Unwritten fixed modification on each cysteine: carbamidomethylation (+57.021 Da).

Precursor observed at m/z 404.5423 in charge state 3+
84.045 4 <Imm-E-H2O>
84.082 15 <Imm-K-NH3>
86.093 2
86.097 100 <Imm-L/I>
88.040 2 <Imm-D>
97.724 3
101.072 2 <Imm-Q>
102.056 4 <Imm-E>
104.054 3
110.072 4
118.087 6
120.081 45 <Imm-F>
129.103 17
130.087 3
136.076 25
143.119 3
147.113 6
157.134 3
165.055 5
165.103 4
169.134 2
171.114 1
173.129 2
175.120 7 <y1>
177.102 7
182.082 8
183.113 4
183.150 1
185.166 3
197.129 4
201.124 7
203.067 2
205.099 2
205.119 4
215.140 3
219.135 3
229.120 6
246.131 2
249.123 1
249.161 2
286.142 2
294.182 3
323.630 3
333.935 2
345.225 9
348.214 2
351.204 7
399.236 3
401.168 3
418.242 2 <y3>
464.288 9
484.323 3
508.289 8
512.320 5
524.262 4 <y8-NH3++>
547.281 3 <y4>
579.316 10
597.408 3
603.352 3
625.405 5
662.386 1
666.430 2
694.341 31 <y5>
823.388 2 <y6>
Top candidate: FQIEFEKDR (prob. 60%)

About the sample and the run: The sample analysed here came from Nematostella vectensis. Three female polyps per tube frozen in liquid nitrogen, lysed in 8 M urea/400 mM ammonium bicarbonate, centrifuged, BCA assay; 10 µg protein analysed by LC-MS/MS on Q Exactive Plus, label-free quantification, technical triplicates. The sample: material: whole polyps (3 females pooled); strain: North Carolina population; treatment: control (20 °C, normal conditions). The proteins were cleaved with trypsin. Fragmentation mode: HCD.